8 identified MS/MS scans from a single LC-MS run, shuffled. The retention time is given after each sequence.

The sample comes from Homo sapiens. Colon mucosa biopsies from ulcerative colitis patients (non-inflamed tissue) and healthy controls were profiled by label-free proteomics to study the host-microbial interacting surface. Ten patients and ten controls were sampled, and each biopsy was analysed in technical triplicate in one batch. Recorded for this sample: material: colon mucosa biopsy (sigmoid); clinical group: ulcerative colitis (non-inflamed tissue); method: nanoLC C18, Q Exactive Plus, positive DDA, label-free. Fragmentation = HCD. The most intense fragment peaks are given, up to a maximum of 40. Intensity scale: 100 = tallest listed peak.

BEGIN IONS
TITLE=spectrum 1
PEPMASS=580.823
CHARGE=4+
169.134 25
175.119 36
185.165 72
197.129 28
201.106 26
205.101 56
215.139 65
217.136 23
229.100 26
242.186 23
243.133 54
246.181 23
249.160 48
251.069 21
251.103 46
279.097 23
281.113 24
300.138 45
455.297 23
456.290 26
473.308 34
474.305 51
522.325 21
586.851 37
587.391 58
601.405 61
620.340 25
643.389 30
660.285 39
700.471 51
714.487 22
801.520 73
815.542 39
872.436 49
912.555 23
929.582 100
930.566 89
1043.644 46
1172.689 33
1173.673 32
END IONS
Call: VLKEEASDYLELDTIKNLVK
Confidence in the match: confident, 99%
Peaks accounted for:
y2	246.181
y4	473.308
y5	601.405
y6	714.487
y7	815.542
y8	930.566
y9	1043.644
y9(2+)	522.325
y10	1172.689
y10(2+)	586.851
y11(2+)	643.389
b8	872.436
y4-H2O	455.297
y8-H2O	912.555
a2	185.165
Recorded at 162.2 min

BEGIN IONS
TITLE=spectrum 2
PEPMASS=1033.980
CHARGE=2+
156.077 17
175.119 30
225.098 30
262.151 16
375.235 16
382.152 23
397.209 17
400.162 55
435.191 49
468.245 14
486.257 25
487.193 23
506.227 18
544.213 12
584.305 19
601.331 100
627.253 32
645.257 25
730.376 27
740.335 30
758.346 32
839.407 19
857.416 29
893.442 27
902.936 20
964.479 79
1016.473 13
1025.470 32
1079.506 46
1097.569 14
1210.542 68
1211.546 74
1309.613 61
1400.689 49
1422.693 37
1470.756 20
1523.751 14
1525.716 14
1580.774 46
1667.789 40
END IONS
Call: FDHSGTLVMDAYEPEISR
Confidence in the match: confident, 99%
Peaks accounted for:
y1	175.119
y2	262.151
y3	375.235
y5	601.331
y6	730.376
y7	893.442
y8	964.479
y9	1079.506
y10	1210.542
y11	1309.613
y12	1422.693
y13	1523.751
y14	1580.774
y15	1667.789
y16(2+)	902.936
b3	400.162
b4	487.193
b5	544.213
b6	645.257
b7	758.346
b8	857.416
y5-NH3	584.305
b3-H2O	382.152
b6-H2O	627.253
b7-H2O	740.335
b8-H2O	839.407
parent-NH3(2+)	1025.470
int HS	225.098
y10 isotope	1211.546
Recorded at 127.3 min

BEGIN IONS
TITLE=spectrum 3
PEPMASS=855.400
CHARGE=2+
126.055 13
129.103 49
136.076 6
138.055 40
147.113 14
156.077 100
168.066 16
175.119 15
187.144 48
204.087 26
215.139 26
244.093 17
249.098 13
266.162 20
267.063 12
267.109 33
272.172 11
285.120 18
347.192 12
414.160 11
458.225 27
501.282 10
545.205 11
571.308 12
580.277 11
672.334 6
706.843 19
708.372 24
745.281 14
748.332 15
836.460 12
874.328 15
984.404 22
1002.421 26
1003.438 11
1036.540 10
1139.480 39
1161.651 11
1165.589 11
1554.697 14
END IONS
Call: TIDQIHKEAEMEEH
Confidence in the match: confident, 99%
Peaks accounted for:
y1	156.077
y2	285.120
y3	414.160
y4	545.205
y6	745.281
y7	874.328
y8	1002.421
y9	1139.480
y12(2+)	748.332
b2	215.139
b4	458.225
b5	571.308
b6	708.372
b7	836.460
b9	1036.540
b10	1165.589
b13	1554.697
y2-H2O	267.109
y8-H2O	984.404
a2	187.144
int DQ	244.093
int HK	266.162
Recorded at 38.4 min

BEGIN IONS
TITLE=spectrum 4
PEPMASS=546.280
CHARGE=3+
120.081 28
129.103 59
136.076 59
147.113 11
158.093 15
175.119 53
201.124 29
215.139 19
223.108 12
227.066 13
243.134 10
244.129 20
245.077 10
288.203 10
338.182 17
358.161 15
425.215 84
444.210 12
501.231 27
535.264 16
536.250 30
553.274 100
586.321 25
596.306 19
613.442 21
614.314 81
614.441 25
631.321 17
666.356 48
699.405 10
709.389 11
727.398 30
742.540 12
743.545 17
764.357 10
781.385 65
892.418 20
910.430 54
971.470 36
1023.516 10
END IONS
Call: KDAEGILEDLQSYR
Confidence in the match: confident, 99%
Peaks accounted for:
y1	175.119
y2	338.182
y3	425.215
y4	553.274
y5	666.356
y6	781.385
y7	910.430
y8	1023.516
b2	244.129
b4	444.210
b5	501.231
b6	614.314
b7	727.398
b9	971.470
y1-NH3	158.093
y4-H2O	535.264
y4-NH3	536.250
y6-NH3	764.357
y7-H2O	892.418
b6-H2O	596.306
b7-H2O	709.389
a6	586.321
a7	699.405
int LE-CO	215.139
int ED-H2O	227.066
int LE	243.134
int ED	245.077
int LED	358.161
imm. Y	136.076
Recorded at 140.2 min

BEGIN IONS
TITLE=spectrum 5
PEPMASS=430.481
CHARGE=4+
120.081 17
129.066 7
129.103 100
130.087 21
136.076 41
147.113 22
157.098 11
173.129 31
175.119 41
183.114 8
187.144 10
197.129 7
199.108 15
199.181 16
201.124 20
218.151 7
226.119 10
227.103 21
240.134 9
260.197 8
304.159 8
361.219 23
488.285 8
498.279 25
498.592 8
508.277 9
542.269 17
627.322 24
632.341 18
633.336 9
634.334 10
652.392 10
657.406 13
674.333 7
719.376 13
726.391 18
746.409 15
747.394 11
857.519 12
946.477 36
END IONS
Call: KPPEIAHGYVEHSVR
Confidence in the match: confident, 99%
Peaks accounted for:
y1	175.119
y3	361.219
y4	498.279
y5	627.322
y6	726.391
y8	946.477
y9(2+)	542.269
y11(2+)	634.334
y13(3+)	498.592
int PPEIA	508.277
imm. Y	136.076
Recorded at 30.0 min

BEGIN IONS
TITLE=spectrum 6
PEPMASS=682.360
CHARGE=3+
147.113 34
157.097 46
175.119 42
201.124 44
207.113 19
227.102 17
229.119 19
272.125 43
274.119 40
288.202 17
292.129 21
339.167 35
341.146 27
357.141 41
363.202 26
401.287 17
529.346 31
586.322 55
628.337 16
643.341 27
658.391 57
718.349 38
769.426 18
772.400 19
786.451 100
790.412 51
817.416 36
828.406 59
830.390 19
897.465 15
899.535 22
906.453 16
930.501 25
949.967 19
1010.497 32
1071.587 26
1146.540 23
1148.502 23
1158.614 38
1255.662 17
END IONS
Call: KEQGVTFPSGDIQEQLIR
Confidence in the match: confident, 99%
Peaks accounted for:
y1	175.119
y2	288.202
y3	401.287
y4	529.346
y5	658.391
y6	786.451
y7	899.535
y9	1071.587
y10	1158.614
y11	1255.662
y11(2+)	628.337
b6	643.341
b7	790.412
b11	1146.540
y6-NH3	769.426
b7-H2O	772.400
int GV	157.097
int VT	201.124
int DI	229.119
int PSGD	357.141
Recorded at 125.0 min

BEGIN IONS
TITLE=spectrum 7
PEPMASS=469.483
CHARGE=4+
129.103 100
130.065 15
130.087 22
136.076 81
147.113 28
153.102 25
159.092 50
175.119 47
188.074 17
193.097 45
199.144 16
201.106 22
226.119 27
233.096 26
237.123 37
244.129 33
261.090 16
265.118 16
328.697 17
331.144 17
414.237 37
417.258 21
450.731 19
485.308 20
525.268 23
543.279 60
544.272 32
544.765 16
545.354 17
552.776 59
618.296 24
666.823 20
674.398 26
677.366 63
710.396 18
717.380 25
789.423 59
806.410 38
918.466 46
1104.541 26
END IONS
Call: KDGIEPMWEDEKNKR
Confidence in the match: confident, 99%
Peaks accounted for:
y1	175.119
y3	417.258
y4	545.354
y5	674.398
y6	789.423
y7	918.466
y8	1104.541
y8(2+)	552.776
y9(2+)	618.296
y10(2+)	666.823
b2	244.129
b4	414.237
b5	543.279
y5-H2O(2+)	328.697
y7-H2O(2+)	450.731
b2-H2O	226.119
b5-H2O	525.268
imm. W	159.092
Recorded at 36.7 min

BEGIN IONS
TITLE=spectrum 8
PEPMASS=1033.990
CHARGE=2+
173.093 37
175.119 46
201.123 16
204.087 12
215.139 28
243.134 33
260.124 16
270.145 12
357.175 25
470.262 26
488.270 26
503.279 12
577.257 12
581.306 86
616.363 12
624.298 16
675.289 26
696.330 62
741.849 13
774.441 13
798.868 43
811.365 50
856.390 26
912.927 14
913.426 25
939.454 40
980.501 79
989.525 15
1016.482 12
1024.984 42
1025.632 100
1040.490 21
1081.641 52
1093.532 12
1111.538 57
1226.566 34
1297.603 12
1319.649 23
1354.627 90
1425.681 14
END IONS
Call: ELLDNGAGADATKDDGVYSR
Confidence in the match: confident, 99%
Peaks accounted for:
y1	175.119
y5	581.306
y6	696.330
y7	811.365
y8	939.454
y9	1040.490
y10	1111.538
y11	1226.566
y12	1297.603
y13	1354.627
y14	1425.681
y15(2+)	741.849
y16(2+)	798.868
y17(2+)	856.390
y18(2+)	912.927
b2	243.134
y10-H2O	1093.532
b6-H2O	624.298
a2	215.139
parent-H2O(2+)	1024.984
int AT	173.093
y18(2+) isotope	913.426
Recorded at 72.6 min